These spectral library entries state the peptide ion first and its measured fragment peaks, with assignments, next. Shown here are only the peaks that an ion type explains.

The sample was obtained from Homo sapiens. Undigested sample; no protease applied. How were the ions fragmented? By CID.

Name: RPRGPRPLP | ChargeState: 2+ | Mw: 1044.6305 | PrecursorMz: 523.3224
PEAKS
445.271(100%) (y8++)
792.484(32%) (y7)
636.381(26%) (y6)
889.539(23%) (y8)
254.160(23%) (b2)
326.206(21%) (y3)
564.335(16%) (b5)
229.154(12%) (y2)
396.744(7%) (y7++)
410.261(5%) (b3)
237.133(5%) (b2-NH3)
436.762(5%) (y8-NH3++)
393.236(4%) (b3-NH3)
How sure: very strong, 98%